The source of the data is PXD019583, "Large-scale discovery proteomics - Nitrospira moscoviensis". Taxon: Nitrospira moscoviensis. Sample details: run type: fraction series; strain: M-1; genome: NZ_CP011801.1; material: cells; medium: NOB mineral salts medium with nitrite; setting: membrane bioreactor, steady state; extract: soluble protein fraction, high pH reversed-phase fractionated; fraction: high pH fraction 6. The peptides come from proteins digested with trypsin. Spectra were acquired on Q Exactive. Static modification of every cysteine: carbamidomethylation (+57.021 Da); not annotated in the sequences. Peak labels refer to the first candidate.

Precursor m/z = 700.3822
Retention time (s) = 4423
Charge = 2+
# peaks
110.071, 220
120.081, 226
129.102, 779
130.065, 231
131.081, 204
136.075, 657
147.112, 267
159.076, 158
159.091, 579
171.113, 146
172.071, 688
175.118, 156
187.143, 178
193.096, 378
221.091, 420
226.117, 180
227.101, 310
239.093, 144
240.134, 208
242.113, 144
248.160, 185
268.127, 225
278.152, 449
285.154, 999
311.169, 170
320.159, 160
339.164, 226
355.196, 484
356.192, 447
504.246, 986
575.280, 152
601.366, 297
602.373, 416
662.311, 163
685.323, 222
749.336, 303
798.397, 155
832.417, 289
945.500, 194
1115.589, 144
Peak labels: y2 (278.152); y4 (504.246); y5 (575.280); y6 (662.311); y8 (832.417); y9 (945.500); b2 (172.071); b3 (285.154); b4 (356.192); b3-17 (268.127); b4-17 (339.164); int PEK (355.196)
Top hit: NGLAVLGISAPEKM
Conf.: 99%
Calculated monoisotopic mass: 1398.7541 Da | Mass error: -3.0 ppm | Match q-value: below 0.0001 | Source protein: Arginine--tRNA ligase (argS, A0A0K2GGE3) | Taxon: Nitrospira moscoviensis | Observed mass: 1398.750 Da